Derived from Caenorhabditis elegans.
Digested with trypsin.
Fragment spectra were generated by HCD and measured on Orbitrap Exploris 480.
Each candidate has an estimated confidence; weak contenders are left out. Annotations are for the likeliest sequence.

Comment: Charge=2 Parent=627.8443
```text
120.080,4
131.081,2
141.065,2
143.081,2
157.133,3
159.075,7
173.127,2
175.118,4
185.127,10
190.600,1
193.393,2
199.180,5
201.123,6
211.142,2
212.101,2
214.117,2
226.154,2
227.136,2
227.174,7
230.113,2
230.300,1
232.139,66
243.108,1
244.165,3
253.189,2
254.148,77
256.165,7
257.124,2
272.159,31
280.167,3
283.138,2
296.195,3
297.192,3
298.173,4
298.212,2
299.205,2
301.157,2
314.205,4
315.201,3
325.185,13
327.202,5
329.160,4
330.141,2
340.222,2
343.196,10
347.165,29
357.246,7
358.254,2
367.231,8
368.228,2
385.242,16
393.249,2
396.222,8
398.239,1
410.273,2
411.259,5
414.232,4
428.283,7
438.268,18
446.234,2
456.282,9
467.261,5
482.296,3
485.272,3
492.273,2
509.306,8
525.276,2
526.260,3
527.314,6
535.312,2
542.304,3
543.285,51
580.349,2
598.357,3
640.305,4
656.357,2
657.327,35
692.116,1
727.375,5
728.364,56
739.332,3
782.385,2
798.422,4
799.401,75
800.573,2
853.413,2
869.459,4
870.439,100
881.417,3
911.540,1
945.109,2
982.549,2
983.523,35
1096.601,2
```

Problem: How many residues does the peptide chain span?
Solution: 13 residues long.

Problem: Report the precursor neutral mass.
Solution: 1253.674 Da. Working: subtract the proton mass 1.00728 from the m/z, then multiply by 2.

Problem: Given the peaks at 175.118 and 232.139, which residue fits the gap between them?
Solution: A difference of 57.021 is observed; it matches glycine (G), residue mass 57.021.

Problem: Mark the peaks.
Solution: 175.118 is y1 | 232.139 is y2 | 347.165 is y3 | 446.234 is y4 | 543.285 is y5 | 657.327 is y6 | 728.364 is y7 | 799.401 is y8 | 870.439 is y9 | 983.523 is y10 | 1096.601 is y11 | 159.075 is b2 | 272.159 is b3 | 385.242 is b4 | 456.282 is b5 | 527.314 is b6 | 598.357 is b7 | 330.141 is y3-NH3 | 526.260 is y5-NH3 | 640.305 is y6-NH3 | 853.413 is y9-NH3 | 141.065 is b2-H2O | 254.148 is b3-H2O | 367.231 is b4-H2O | 438.268 is b5-H2O | 509.306 is b6-H2O | 131.081 is a2 | 244.165 is a3 | 357.246 is a4 | 428.283 is a5 | 143.081 is internal-AA | 157.133 is internal-LA-CO | 173.127 is internal-SI-CO | 185.127 is internal-LA | 199.180 is internal-IL-CO | 201.123 is internal-SI | 212.101 is internal-NP | 214.117 is internal-AAA | 227.174 is internal-IL | 256.165 is internal-LAA | 257.124 is internal-AAN | 283.138 is internal-ANP | 296.195 is internal-SIL-H2O | 298.212 is internal-ILA | 314.205 is internal-SIL | 327.202 is internal-LAAA

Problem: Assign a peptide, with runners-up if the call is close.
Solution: ASILAAANPVN(deam)GR - 99%

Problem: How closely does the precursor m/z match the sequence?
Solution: Expected m/z 627.8437; deviation +1.0 ppm.

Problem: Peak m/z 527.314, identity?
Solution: The ion b6 gives the peak at m/z 527.314; it corresponds to the first 6 residues (ASILAA), charge 1+.

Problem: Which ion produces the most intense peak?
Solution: The peak at m/z 870.439 is assigned to y9, which represents the last 9 residues (AAANPVNGR), charge 1+.

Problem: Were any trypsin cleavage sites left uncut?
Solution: None present.